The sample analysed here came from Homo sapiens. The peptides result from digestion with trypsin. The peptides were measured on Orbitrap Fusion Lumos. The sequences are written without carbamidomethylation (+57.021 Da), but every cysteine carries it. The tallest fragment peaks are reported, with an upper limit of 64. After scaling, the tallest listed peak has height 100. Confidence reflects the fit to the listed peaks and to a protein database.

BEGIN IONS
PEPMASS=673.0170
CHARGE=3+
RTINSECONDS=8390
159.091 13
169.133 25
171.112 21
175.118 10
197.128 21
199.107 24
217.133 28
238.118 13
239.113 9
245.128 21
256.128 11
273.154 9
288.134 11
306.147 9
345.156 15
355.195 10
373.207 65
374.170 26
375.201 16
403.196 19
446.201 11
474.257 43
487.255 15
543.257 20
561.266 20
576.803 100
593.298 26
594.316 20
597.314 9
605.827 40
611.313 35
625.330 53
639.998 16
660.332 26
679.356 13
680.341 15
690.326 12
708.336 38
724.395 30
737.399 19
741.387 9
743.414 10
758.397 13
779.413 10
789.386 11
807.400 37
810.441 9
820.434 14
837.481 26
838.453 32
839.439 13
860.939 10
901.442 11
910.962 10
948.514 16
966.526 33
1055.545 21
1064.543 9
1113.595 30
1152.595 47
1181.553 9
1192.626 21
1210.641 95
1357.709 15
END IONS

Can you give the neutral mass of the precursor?
Subtract 1.00728 from the m/z and multiply the result by 3: 2016.029 Da.

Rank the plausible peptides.
VPTGFSAFPFELLHTPEK
Match confidence: 99%

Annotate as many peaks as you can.
169.133 (a2) | 171.112 (int(PT-CO)) | 197.128 (b2) | 199.107 (int(PT)) | 217.133 (int(FP-CO)) | 238.118 (int(PTG-H2O)) | 239.113 (int(HT)) | 245.128 (int(FP)) | 256.128 (int(PTG)) | 355.195 (b4) | 373.207 (y3) | 374.170 (int(PFE)) | 403.196 (int(PTGF)) | 474.257 (y4) | 487.255 (int(PFEL)) | 561.266 (int(PTGFSA)) | 593.298 (y5-H2O) | 597.314 (y10-NH3²⁺) | 605.827 (y10²⁺) | 611.313 (y5) | 639.998 (y17³⁺) | 660.332 (b7) | 679.356 (y11²⁺) | 724.395 (y6) | 737.399 (int(PFELLH)) | 758.397 (y13²⁺) | 789.386 (b8-H2O) | 807.400 (b8) | 837.481 (y7) | 910.962 (y16²⁺) | 948.514 (y8-H2O) | 966.526 (y8) | 1113.595 (y9) | 1192.626 (y10-H2O) | 1210.641 (y10) | 1357.709 (y11)